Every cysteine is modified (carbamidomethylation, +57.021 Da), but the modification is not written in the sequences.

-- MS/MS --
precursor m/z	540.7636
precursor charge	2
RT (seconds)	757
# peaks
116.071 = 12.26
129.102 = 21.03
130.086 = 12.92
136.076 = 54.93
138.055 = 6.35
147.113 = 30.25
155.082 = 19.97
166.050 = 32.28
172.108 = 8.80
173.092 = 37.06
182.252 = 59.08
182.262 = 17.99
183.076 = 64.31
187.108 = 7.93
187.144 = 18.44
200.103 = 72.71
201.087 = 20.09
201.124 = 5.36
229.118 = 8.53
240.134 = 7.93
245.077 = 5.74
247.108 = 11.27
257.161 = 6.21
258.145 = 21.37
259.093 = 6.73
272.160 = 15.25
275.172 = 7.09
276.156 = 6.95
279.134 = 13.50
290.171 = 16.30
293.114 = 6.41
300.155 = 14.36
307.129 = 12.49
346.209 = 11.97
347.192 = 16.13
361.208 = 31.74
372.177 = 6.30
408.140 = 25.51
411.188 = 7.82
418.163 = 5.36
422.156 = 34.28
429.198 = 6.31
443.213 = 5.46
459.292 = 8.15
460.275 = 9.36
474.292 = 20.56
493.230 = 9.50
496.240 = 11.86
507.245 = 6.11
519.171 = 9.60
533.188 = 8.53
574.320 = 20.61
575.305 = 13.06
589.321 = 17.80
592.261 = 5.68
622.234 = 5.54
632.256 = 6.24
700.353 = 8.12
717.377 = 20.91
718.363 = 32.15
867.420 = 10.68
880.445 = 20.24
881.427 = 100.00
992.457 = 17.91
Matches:
* AEYE(me)DLAQK (prob. 0.90)
Modified residues: methylation on E4 | Elemental formula: C47H73N11O18 | Calculated mass: 1079.5135 Da | Mass error: -0.8 ppm | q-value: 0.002 | Observed mass: 1079.513 Da | Stretches of unproven order: A1-E2
What each peak is: y1-H2O+ at 129.102, y1-NH3+ at 130.086, Imm-Y at 136.076, y1+ at 147.113, a2+ at 173.092, b2-H2O+ at 183.076, b2+ at 201.087, y2-H2O+ at 257.161, y2-NH3+ at 258.145, y2+ at 275.172, internal-DLA at 300.155, y3+ at 346.209, internal-E(me)DL at 372.177, internal-YE(me)D at 422.156, internal-E(me)DLA at 443.213, y4+ at 459.292, y8-H2O++ at 496.240, y5+ at 574.320, b5+ at 622.234, y6-NH3+ at 700.353, y6+ at 717.377, y7+ at 880.445, y8-NH3+ at 992.457

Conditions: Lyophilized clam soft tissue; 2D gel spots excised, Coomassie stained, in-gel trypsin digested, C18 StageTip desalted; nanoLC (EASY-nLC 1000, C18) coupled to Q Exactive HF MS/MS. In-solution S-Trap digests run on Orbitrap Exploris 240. Peptides were produced with trypsin as the protease. The instrument was Orbitrap Exploris 240.